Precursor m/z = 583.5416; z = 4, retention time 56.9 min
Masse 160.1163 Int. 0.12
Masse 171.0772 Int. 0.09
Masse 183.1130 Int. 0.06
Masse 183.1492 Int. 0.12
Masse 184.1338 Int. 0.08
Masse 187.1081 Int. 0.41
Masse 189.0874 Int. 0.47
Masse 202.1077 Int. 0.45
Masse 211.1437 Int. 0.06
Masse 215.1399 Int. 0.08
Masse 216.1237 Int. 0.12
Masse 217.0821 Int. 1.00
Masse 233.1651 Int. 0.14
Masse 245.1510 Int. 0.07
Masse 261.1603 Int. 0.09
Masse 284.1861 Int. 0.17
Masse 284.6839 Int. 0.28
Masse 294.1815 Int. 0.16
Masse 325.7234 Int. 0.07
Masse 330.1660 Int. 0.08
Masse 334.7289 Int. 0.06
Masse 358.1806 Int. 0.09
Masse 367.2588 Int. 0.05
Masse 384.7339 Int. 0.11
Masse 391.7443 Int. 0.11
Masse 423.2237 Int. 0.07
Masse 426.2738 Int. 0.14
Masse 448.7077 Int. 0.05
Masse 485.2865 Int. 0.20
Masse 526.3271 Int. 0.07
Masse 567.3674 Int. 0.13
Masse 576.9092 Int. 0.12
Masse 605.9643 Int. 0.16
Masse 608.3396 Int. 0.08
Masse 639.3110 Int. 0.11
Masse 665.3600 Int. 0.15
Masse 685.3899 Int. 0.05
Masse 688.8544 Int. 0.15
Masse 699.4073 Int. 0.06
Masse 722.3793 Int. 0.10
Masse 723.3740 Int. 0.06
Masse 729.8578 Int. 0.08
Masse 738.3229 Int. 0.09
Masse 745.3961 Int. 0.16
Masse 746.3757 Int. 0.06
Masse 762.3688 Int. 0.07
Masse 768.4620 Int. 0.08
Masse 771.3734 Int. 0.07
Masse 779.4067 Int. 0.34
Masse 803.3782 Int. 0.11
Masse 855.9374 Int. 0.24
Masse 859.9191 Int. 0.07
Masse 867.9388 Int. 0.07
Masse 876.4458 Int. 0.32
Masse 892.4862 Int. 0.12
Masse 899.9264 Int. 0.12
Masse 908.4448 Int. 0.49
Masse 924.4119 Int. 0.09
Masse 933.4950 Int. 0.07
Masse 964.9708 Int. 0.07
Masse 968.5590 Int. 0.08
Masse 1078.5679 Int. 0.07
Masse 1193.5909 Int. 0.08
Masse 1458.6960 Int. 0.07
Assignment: SVSELPIM[Oxidation]HQDWLNGK[Carbamidomethyl]EFK
Match probability: 80%
Also possible: SVSELPIM[Oxidation]HQDWLNGKE[Carbamidomethyl]FK 5%
Assignments for the leading candidate:
294.1815  y2
423.2237  y3
608.3396  y4
665.3600  y5
779.4067  y6
892.4862  y7
1078.5679  y8
1193.5909  y9
1458.6960  y11
729.8578  y11 2+
803.3782  y12 2+
859.9191  y13 2+
908.4448  y14 2+
605.9643  y14 3+
187.1081  b2
762.3688  y6-NH3
771.3734  y12-CH4SO 2+
876.4458  y14-CH4SO 2+
899.9264  y14-NH3 2+
330.1660  internal SEL
358.1806  internal PIM[Oxidation]
738.3229  internal PIM[Oxidation]HQD

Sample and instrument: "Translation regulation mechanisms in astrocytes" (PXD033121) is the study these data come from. Sample organism: Mus musculus. Digestion: trypsin. For these measurements the instrument was Q Exactive HF and fragmentation was done by HCD.